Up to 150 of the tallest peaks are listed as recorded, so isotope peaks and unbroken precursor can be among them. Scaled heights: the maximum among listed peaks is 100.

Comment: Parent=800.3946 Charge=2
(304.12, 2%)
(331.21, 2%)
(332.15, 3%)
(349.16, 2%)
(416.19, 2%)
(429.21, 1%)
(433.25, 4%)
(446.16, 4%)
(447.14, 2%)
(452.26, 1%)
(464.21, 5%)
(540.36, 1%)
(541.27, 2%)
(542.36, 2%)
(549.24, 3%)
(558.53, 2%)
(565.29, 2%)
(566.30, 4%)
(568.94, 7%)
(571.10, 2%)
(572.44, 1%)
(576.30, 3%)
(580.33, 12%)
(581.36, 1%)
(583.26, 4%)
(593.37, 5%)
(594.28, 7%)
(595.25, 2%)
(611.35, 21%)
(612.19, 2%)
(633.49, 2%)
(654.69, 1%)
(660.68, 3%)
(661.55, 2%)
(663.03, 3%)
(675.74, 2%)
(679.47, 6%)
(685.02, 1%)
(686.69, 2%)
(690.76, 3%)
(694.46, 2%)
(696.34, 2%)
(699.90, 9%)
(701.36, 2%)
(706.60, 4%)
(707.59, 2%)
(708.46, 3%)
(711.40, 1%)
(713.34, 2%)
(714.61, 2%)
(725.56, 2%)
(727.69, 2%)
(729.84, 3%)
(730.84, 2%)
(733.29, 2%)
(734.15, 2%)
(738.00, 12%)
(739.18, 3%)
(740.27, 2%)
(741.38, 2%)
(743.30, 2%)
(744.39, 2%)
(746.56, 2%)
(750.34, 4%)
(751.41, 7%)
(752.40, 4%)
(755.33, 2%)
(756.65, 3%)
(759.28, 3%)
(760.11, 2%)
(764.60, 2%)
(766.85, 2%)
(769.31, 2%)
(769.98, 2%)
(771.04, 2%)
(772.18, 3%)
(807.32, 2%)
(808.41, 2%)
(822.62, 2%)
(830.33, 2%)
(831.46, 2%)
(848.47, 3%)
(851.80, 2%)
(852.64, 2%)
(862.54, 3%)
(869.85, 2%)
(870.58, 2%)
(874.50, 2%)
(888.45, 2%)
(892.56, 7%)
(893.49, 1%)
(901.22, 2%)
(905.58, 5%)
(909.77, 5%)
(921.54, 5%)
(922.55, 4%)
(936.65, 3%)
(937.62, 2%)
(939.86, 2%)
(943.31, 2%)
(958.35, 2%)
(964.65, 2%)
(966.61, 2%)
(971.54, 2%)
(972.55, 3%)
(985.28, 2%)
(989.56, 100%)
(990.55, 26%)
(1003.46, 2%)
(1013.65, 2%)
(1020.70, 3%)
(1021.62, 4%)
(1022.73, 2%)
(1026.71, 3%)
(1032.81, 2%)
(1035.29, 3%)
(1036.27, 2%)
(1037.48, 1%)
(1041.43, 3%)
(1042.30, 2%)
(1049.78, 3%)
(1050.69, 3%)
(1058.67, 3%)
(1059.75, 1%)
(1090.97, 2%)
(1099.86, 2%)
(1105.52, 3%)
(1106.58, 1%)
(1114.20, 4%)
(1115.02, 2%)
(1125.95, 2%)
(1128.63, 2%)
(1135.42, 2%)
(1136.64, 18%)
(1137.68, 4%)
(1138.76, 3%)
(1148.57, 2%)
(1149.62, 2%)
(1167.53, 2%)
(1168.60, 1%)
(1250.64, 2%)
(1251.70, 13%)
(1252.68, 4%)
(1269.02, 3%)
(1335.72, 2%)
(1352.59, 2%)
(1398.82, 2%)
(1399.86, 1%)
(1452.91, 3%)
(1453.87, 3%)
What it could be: {"SNFDFPVNVFNATK": "secure"}
PTMs: none
Formula: C74H106N18O22
Monoisotopic mass: 1598.7729 Da
Precursor mass error: +1.1 ppm
Fragment annotation: y4 433.25; y5 580.33; y6 679.47; y8 892.56; y9 989.56; y10 1136.64; y11 1251.70; y12^2 699.90; b3 349.16; b4 464.21; b5 611.35; b6 708.46; b8 921.54; b10 1167.53; y9-NH3 972.55; b3-NH3 332.15; b4-H2O 446.16; b5-H2O 593.37; b5-NH3 594.28; b9-NH3 1003.46; a5 583.26; y5 iso1 581.36; b5-NH3 iso1 595.25; b5 iso1 612.19; y8 iso1 893.49; b8 iso1 922.55; y9 iso1 990.55; y10 iso1 1137.68; b10 iso1 1168.60; y11 iso1 1252.68

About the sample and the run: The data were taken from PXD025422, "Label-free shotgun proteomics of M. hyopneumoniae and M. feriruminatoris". Species listed for the study: Mesomycoplasma hyopneumoniae 232 and Mycoplasma feriruminatoris. The sample: strain: 232; material: cells; medium: Hayflick medium without glucose with 0.5% sodium pyruvate; time: 48 h growth. Digestion of the proteins employed trypsin. Spectra were recorded on LTQ Orbitrap Velos using CID fragmentation. Expect fragment mass errors of up to 0.5 m/z.